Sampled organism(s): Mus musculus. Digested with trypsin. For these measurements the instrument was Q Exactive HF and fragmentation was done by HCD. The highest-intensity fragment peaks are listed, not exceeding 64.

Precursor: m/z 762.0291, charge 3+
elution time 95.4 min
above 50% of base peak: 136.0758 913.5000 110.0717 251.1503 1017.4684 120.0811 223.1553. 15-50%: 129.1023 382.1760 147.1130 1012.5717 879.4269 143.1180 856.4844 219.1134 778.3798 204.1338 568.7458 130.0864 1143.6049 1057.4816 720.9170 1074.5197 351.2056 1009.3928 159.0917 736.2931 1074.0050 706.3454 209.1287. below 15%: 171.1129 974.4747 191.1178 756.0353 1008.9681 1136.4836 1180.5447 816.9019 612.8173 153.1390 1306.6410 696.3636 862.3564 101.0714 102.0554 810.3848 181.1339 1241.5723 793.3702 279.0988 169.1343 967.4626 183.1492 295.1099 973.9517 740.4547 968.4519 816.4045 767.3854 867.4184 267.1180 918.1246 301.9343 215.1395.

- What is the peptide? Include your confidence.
  HLSAEDFSRVFAMSPEEFGK, near certain

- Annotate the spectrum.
  110.0717 [imm. H], 251.1503 [b2+], 1017.4684 [y18++], 120.0811 [imm. F], 223.1553 [a2+], 129.1023 [y1-H2O+], 147.1130 [y1+], 204.1338 [y2+], 130.0864 [y1-NH3+], 351.2056 [y3+], 1074.0050 [y19++], 706.3454 [y6+], 756.0353 [prec-H2O+++], 1008.9681 [y18-NH3++], 816.9019 [y14++ isotope], 102.0554 [imm. E], 1241.5723 [y11+], 793.3702 [y7+], 973.9517 [y17++], 816.4045 [y14++]

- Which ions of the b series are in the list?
  b2.

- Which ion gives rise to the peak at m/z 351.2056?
  m/z 351.2056: y3+, the last 3 residues (FGK), charge 1+.

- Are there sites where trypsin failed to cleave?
  1 missed, following R9.